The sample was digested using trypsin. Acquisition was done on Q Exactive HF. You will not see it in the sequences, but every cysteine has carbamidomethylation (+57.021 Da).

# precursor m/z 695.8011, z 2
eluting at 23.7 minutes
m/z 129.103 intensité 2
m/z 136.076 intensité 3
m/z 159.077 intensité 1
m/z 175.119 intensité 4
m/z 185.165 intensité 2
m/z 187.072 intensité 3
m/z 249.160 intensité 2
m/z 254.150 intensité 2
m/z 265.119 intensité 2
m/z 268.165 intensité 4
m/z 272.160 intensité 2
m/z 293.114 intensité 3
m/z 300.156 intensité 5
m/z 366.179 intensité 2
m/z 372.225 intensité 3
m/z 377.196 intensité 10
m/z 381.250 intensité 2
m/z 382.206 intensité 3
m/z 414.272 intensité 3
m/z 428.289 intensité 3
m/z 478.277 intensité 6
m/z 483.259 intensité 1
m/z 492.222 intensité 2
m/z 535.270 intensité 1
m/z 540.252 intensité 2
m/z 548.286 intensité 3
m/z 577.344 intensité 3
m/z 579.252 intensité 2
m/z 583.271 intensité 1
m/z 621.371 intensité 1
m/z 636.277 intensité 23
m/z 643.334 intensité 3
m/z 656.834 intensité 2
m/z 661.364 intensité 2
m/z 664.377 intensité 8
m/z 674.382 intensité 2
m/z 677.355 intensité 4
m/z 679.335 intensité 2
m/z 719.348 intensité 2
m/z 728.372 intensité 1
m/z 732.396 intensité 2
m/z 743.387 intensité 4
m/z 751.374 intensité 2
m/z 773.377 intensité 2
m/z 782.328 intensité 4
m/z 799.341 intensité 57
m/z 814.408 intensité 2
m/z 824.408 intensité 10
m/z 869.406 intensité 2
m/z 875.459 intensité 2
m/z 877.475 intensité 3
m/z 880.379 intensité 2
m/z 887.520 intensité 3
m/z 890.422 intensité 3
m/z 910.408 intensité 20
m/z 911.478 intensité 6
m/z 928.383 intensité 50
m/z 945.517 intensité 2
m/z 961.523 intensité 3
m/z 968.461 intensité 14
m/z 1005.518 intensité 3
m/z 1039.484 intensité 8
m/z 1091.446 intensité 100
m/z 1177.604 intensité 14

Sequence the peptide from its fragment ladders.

Taking the precursor at m/z 695.8011 with its charge of 2+, we get a neutral mass of 1389.588 Da.

y ions: C-terminus first, starting mass water plus a proton (19.018):
y1 175.119: +156.101 = R
y3 377.196: +202.077 = a gap that may be A + M, or D + S, or T + T (this step gives no order)
y4 492.222: +115.026 = D
y5 579.252: +87.030 = S
y6 636.277: +57.025 = G
y7 799.341: +163.064 = Y
y8 928.383: +129.042 = E
y9 1091.446: +163.063 = Y
From the last y ion to the intact peptide (MH+): 299.15 = a gap that may be L/I + W (this step gives no order)

b series read N-terminus first; origin at a proton (1.007):
b? 187.072: +186.065 = a gap that may be W, or A + D, or E + G (this step gives no order)
b? 300.156: +113.084 = L/I

From these steps alone: [186.065]LYEYGSD[202.077]R. Any L could be I.

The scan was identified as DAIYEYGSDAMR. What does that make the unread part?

186.065: DA, 186.064 by calculation
202.077: AM, 202.078 by calculation
Its calculated mass is 1389.587 Da, and the precursor gives 1389.588.

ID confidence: 99%
Labelled peaks: 136.08 is immonium Y | 159.08 is a2+ | 175.12 is y1+ | 187.07 is b2+ | 265.12 is int YE-CO | 272.16 is a3+ | 293.11 is int YE | 300.16 is b3+ | 377.20 is y3+ | 492.22 is y4+ | 579.25 is y5+ | 636.28 is y6+ | 799.34 is y7+ | 928.38 is y8+ | 1091.45 is y9+